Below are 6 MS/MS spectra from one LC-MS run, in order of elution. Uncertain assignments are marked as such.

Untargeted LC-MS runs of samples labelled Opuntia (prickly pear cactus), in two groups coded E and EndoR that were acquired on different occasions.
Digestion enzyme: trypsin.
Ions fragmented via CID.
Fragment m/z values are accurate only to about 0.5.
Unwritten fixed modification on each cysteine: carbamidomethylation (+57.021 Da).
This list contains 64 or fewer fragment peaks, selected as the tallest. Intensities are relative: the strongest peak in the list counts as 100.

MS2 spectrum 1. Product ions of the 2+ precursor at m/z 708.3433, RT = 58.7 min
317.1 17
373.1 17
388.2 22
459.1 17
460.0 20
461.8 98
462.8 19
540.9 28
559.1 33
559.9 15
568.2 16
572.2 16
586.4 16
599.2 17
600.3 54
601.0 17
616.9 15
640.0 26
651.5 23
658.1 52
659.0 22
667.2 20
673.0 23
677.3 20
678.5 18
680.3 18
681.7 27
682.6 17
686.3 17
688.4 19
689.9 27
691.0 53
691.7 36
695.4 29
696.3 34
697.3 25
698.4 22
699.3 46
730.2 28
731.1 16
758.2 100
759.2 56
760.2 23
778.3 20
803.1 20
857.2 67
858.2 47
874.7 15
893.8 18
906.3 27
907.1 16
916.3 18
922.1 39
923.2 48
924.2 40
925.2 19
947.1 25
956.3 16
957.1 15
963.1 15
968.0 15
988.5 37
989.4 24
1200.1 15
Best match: DGN[+0.9840]GDVVGELAAAAR
Certainty: probable
Neutral mass: 1414.672 Da | Order not shown by the fragments: D1-D5, G8-E9, A13-R15
Assignments: 758.2 (y8), 857.2 (y9), 759.2 (y8 M+1), 658.1 (b7), 858.2 (y9 M+1), 699.3 (precursor-H2O^2+), 559.1 (b6), 540.9 (b6-H2O), 640.0 (b7-H2O), 388.2 (y4), 659.0 (b7 M+1), 460.0 (b5), 459.1 (y5), 317.1 (y3), 572.2 (y6), 956.3 (y10), 559.9 (b6 M+1)

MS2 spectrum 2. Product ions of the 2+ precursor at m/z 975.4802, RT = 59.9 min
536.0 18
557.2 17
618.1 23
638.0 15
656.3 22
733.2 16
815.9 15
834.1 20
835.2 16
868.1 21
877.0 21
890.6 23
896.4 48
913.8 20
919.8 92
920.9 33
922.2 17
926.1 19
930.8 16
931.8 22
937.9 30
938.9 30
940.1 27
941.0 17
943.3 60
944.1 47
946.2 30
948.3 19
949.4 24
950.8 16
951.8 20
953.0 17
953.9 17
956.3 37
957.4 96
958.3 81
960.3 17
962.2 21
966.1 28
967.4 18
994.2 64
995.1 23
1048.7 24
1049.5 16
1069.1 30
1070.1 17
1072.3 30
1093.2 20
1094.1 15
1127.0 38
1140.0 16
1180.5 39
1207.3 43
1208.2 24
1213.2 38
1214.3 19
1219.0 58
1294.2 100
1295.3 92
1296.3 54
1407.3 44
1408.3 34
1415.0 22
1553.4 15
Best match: VN[+0.9840]SQLISNVCTDALSAEK
Certainty: probable
Runners-up: VNSQ[+0.9840]LISNVCTDALSAEK (unlikely)
Localization is not certain.
Neutral mass: 1948.946 Da | Order not shown by the fragments: V1-N2, S3-L5, A13-K18
Assignments for the leading candidate: 1294.2 (y12), 1295.3 (y12 M+1), 994.2 (y9), 1407.3 (y13), 1207.3 (y11), 956.3 (b9), 1408.3 (y13 M+1), 966.1 (precursor-H2O^2+), 1208.2 (y11 M+1), 995.1 (y9 M+1), 618.1 (y6), 656.3 (b6), 868.1 (y16^2+), 1093.2 (y10), 834.1 (y8), 733.2 (y7), 1094.1 (y10 M+1), 638.0 (b6-H2O)

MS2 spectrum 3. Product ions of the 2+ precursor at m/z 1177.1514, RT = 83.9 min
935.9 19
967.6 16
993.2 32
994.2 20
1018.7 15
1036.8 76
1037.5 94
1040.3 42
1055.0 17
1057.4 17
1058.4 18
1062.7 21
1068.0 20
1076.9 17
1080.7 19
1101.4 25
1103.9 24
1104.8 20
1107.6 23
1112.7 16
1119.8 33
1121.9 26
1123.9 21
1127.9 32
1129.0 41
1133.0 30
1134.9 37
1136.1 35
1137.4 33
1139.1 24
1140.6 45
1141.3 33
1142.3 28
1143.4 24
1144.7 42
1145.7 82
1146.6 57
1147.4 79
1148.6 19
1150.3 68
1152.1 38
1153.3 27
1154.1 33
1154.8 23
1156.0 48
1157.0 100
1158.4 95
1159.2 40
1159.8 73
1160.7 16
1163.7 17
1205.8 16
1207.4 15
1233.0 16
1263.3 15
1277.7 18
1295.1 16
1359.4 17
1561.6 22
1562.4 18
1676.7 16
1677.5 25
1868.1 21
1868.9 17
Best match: unassigned
Neutral mass: 2352.288 Da

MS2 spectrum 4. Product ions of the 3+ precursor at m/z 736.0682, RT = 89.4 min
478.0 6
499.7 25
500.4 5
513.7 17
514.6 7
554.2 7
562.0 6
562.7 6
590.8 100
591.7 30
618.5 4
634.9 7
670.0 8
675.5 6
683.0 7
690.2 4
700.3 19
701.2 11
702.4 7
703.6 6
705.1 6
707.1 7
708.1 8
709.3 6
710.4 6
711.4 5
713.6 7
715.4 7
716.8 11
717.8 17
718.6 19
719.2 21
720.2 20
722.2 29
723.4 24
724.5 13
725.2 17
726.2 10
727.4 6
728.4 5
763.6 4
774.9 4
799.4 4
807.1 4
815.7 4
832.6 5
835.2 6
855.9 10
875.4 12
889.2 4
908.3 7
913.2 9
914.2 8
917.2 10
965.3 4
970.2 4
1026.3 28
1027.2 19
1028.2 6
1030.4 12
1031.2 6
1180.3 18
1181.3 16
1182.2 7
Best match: N[+0.9840]SLLLYHAIPIYESISMLK
Certainty: probable
Neutral mass: 2205.183 Da | Order not shown by the fragments: N1-L4, L5-Y6, H7-A8, P10-I11, E13-I15, M17-L18
Assignments: 590.8 (y10^2+), 1026.3 (b9), 700.3 (b12^2+), 1027.2 (b9 M+1), 1180.3 (y10), 513.7 (b9^2+), 1181.3 (y10 M+1), 1030.4 (b18^2+), 855.9 (b15-H2O^2+), 913.2 (b8), 908.3 (b16^2+), 705.1 (b6), 478.0 (y4), 807.1 (y7), 889.2 (y15^2+), 970.2 (y8)

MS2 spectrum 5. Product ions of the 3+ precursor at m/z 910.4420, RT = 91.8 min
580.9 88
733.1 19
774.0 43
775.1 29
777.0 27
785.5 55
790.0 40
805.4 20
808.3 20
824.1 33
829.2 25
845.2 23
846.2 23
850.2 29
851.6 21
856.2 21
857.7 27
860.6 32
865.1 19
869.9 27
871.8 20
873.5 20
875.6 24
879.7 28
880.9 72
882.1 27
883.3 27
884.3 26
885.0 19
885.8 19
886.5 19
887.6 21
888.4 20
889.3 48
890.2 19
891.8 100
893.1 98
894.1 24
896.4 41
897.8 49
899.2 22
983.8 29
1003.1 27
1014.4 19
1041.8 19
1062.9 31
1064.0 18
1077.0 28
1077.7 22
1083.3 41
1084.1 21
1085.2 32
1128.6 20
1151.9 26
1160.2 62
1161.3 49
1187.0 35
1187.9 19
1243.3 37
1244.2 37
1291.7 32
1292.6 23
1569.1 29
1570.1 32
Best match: EYNGIFWQEECIPFFQNVALPK
Certainty: possible
Neutral mass: 2728.304 Da
Assignments: 580.9 (y10^2+), 785.5 (b12^2+), 1187.0 (b19^2+), 1077.0 (y17^2+), 1151.9 (b18^2+)

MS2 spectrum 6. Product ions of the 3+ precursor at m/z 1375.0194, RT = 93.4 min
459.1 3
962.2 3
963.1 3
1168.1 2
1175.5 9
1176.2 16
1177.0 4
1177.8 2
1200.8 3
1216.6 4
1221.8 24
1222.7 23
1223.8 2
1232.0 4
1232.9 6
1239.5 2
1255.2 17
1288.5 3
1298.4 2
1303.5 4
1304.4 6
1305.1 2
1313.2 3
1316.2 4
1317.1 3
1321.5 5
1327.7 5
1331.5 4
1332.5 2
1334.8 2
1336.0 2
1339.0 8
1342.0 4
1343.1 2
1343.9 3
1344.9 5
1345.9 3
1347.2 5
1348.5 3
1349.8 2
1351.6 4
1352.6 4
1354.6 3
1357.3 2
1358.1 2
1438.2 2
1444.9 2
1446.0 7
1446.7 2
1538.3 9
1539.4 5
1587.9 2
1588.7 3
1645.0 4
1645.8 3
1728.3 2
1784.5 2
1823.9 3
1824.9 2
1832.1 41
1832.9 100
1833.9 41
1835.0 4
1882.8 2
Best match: VIFVPDYNVSVAELLIPASELSQHISTAGM[+15.9949]EASGTSNMK as its M+1 isotope
Certainty: possible
Runners-up: VIFVPDYNVSVAELLIPASELSQHISTAGMEASGTSNM[+15.9949]K as its M+1 isotope (unlikely); VIFVPDYN[+0.9840]VSVAELLIPASELSQHISTAGMEASGTSNM[+15.9949]K (unlikely)
Neutral mass: 4122.036 Da (M+1 peak)
Assignments for the leading candidate: 1832.1 (y35^2+), 1221.8 (y35^3+), 1255.2 (y36^3+), 1538.3 (y30^2+), 1175.5 (y23^2+), 1645.0 (y32^2+), 459.1 (b4), 1587.9 (y31^2+)